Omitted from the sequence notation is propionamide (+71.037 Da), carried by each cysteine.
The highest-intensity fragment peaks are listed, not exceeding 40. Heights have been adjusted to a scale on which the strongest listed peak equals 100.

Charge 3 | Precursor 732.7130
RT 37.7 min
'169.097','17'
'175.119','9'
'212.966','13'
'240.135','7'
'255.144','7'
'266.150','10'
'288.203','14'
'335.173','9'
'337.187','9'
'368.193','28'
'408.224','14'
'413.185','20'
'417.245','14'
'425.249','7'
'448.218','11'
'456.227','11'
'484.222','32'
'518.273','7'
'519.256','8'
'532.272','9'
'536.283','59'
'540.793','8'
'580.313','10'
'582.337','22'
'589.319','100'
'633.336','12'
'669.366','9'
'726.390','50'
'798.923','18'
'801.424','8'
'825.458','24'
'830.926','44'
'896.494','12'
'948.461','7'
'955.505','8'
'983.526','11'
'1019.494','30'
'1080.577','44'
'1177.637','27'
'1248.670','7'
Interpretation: PAPAAQPPAM(ox)APPSAVGSPAAAPR
Confidence: 99%
Could also be: none found
Molecular formula: C96H154N28O29S | Error: +0.7 ppm | Bonds covered: 17 of 23 | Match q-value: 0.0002 | Neutral mass: 2195.117 Da | Order not shown by the fragments: P1-A2, P8-A9, P19-P23
Explained peaks:
- 175.119: y1
- 582.337: y6
- 669.366: y7
- 726.390: y8
- 825.458: y9
- 896.494: y10
- 983.526: y11
- 1080.577: y12
- 540.793: y12++
- 1177.637: y13
- 589.319: y13++
- 1248.670: y14
- 830.926: y18++
- 169.097: b2
- 266.150: b3
- 337.187: b4
- 408.224: b5
- 536.283: b6
- 633.336: b7
- 801.424: b9
- 948.461: b10
- 1019.494: b11
- 255.144: y2-NH3
- 580.313: y13-H2O++
- 798.923: y18-CH4SO++
- 518.273: b6-H2O
- 519.256: b6-NH3
- 955.505: b11-CH4SO
- 240.135: int. APA
- 368.193: int. PAAQ
- 413.185: int. PPAM(ox)
- 484.222: int. PPAM(ox)A

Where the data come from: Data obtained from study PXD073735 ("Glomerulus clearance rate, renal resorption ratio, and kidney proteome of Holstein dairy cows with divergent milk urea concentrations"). The sample material stems from Bos taurus. Sample details: strain: German Holstein; material: kidney cortex and medulla; medium: total mixed ration, 15% crude protein. Protease for the digest: trypsin. Acquired on Q Exactive HF.